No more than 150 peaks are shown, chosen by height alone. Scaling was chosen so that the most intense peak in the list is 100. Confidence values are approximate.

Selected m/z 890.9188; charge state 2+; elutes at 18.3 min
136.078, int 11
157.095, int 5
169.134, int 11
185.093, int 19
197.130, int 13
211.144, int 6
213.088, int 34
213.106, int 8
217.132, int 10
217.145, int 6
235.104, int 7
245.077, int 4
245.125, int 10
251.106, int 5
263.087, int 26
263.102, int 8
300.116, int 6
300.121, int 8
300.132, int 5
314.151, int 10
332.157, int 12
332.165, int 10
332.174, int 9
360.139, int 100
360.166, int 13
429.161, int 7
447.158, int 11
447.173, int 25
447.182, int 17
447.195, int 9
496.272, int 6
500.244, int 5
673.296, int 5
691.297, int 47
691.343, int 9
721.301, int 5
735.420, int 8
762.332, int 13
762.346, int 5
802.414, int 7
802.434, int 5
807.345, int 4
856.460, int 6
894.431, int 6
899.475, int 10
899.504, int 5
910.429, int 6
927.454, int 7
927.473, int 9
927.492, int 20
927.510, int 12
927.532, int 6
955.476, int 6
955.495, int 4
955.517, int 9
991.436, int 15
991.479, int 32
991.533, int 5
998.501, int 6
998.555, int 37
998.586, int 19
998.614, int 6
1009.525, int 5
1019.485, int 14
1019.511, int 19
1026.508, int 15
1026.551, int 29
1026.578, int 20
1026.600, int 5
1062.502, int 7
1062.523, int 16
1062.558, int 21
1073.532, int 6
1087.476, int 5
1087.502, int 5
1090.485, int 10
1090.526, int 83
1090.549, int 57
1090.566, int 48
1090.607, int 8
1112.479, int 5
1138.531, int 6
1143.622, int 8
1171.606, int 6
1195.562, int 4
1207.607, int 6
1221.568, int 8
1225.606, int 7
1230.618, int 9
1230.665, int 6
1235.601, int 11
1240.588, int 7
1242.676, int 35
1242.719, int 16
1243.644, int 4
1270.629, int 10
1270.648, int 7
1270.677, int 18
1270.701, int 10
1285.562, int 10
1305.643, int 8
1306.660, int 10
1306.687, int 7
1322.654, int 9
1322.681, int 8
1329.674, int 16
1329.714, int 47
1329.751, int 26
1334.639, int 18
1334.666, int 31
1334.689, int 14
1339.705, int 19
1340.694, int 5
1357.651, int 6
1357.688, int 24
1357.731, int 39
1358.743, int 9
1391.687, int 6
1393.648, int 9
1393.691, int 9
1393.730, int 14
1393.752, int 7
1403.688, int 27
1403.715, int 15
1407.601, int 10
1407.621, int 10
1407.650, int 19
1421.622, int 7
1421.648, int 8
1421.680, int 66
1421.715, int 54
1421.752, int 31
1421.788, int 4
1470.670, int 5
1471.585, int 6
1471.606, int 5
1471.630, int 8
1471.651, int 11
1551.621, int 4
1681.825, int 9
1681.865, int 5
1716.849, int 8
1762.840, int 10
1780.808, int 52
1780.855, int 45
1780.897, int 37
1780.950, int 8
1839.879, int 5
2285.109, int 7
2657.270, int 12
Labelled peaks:
263.09  y2 +DE
360.14  y3 +P
447.17  y4 +S
691.30  y6 +PF
762.33  y7 +A
1138.53  y10 +RGY
1285.56  y11 +M(ox)
1471.63  y13 +GE
197.13  b2 +VP
496.27  b5 +LGE
1019.49  b9
1090.53  b10 +A
1334.67  b12 +PF
1421.68  b13 +S
245.08  y2-18
429.16  y4-18
673.30  y6-18
1407.62  y13-64
735.42  b7-64
955.50  b9-64
1357.69  b13-64
1403.69  b13-18
169.13  a2
1306.66  a12
1393.69  a13
300.12  internal-SPD
447.20  internal-LGEM(ox)
136.08  imm(Y)
Ranked matches:
  VPLGEM(ox)RGYAPFSPDE, high, 99%
Mods: oxidation on M6; Molecular formula: C79H117N19O26S; Mass error: +5.2 ppm; Intensity explained: 28%; Backbone bonds with an ion: 9 of 15; Measured neutral mass: 1779.823 Da; Residues the ladder does not order: V1-P2, G4-E5, R7-Y9, P11-F12, D15-E16

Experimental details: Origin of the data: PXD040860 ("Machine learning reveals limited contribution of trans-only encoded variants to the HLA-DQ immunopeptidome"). Organism of origin: Homo sapiens. The sample: run type: fraction series; strain: IHW09090; material: HLA-homozygous B lymphoblastoid cells; medium: RPMI with 15% fetal bovine serum and sodium pyruvate; extract: HLA-DQ-bound peptides (SPVL3 antibody affinity eluate); fraction: RP-HPLC fraction 22. Data were acquired on peptides that had not been treated with a protease. The mass spectrometer was TripleTOF 5600.